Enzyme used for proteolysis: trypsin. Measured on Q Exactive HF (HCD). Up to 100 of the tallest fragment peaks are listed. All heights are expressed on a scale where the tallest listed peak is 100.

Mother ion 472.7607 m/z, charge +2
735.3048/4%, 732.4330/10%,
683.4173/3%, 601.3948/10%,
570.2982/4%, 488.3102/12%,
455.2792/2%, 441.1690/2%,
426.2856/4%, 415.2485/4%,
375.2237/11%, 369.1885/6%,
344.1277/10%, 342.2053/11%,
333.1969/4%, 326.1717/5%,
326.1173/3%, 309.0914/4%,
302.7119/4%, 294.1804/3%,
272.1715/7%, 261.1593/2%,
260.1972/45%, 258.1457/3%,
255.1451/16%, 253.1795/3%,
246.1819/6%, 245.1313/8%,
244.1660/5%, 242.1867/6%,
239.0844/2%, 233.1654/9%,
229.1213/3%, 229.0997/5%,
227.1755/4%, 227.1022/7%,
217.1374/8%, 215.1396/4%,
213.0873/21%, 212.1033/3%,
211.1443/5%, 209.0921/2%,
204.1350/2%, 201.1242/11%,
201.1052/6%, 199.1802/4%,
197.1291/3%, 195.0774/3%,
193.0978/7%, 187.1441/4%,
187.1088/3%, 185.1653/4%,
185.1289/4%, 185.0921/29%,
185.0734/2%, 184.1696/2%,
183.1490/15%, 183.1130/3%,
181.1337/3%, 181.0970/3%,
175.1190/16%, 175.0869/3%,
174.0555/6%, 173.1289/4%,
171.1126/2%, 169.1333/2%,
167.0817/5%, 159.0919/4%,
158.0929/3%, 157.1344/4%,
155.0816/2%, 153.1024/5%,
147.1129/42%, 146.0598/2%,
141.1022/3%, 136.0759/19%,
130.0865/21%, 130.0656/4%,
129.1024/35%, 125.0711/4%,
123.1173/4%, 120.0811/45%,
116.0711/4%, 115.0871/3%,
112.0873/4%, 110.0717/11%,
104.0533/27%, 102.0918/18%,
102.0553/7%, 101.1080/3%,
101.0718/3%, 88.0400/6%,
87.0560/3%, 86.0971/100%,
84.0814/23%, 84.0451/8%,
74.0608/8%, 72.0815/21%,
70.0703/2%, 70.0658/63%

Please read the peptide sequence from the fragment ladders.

For the precursor at m/z 472.7607 in charge state 2+, the neutral mass is 943.507 Da.

y-ion series, C-terminus onward, starting at 19.018 (water plus a proton):
y1 147.1129: +128.0951 = K
y2 260.1972: +113.0843 = L/I
y3 375.2237: +115.0265 = D
y4 488.3102: +113.0865 = L/I
y5 601.3948: +113.0846 = L/I
y6 732.4330: +131.0382 = M
From the last y ion to the whole peptide (MH+): 212.08 = a gap that could be D + P

b-ion series, N-terminus onward, starting at 1.007 (a proton):
b2 213.0873: +212.0800 = a gap that could be D + P
b3 344.1277: +131.0404 = M
b5 570.2982: +226.1705 = a gap consistent with L/I + L/I
Subtract the last b ion from the whole peptide (MH+, less water): 356.21 = a gap of unknown composition

What the steps support is [212.0800]MLLDLK; they leave the rest open. L = Leu or Ile.

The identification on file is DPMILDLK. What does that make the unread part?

212.0800 Da is DP, whose residues add up to 212.080.
Whole peptide: calculated 943.505 Da, measured 943.507.

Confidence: very high, 99%
Identified fragments:
70.0658  immonium P
84.0814  immonium K-NH3
86.0971  immonium L/I
88.0400  a1
101.1080  immonium K
104.0533  immonium M
129.1024  y1-H2O
130.0865  y1-NH3
147.1129  y1
185.0921  a2
195.0774  b2-H2O
199.1802  int(IL-CO)
201.1052  int(PM-CO)
213.0873  b2
217.1374  int(MI-CO)
227.1755  int(IL)
229.0997  int(PM)
242.1867  y2-H2O
245.1313  int(MI)
260.1972  y2
326.1173  b3-H2O
342.2053  int(ILD)
344.1277  b3
375.2237  y3
415.2485  y7²⁺
488.3102  y4
570.2982  b5
601.3948  y5
732.4330  y6